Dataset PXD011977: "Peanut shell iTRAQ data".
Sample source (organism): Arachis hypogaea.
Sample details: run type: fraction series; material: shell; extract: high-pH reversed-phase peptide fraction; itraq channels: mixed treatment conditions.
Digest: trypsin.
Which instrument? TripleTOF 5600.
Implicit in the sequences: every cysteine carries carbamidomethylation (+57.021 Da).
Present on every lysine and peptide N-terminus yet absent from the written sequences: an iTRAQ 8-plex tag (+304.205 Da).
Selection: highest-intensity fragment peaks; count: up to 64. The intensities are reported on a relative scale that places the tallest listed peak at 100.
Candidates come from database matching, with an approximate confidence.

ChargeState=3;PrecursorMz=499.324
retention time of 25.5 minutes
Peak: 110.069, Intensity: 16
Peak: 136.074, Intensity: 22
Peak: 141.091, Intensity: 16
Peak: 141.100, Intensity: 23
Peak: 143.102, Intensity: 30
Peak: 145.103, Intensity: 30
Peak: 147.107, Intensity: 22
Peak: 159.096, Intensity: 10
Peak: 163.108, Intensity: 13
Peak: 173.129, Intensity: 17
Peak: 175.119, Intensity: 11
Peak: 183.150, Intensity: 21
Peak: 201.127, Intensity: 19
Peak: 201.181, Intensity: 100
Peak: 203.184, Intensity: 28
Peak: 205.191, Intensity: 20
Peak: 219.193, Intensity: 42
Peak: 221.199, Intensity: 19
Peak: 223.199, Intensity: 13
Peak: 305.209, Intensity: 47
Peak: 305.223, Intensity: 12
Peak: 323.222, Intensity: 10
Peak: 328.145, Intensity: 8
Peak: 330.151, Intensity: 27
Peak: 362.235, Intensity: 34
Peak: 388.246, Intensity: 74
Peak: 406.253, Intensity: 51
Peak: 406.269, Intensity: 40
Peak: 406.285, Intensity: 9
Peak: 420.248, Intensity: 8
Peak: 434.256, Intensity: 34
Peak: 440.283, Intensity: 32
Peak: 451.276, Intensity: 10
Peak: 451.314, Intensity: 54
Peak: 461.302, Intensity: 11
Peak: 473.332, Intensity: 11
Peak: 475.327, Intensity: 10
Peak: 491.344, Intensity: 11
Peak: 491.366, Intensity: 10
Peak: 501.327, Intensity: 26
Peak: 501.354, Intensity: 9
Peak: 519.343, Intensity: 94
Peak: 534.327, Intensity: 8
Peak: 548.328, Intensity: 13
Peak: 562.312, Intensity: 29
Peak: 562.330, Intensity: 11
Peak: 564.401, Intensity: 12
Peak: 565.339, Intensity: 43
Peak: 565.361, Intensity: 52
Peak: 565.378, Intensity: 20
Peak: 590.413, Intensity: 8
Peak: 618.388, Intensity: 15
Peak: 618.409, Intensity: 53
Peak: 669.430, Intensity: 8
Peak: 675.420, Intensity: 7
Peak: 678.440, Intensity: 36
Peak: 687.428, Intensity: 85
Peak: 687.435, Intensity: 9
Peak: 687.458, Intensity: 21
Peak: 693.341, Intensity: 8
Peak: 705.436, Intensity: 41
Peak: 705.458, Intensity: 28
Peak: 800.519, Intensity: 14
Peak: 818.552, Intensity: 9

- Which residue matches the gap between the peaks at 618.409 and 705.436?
  Spacing 87.027 -> serine (S), residue mass 87.032.

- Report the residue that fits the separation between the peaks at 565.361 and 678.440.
  The residue mass of leucine or isoleucine (L/I) is 113.084, which matches the gap of 113.079.

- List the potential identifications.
  TLVSLINK
Conf.: confident

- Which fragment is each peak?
  305.209 (whole tag); 406.253 (b1); 451.314 (y1); 491.344 (a2); 501.327 (b2-H2O); 519.343 (b2); 548.328 (y2-NH3); 565.361 (y2); 590.413 (a3); 618.409 (b3); 678.440 (y3); 687.435 (b4-H2O); 705.436 (b4); 800.519 (b5-H2O)

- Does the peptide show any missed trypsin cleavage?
  Missed cleavages: none.

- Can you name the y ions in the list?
  y1, y2 and y3.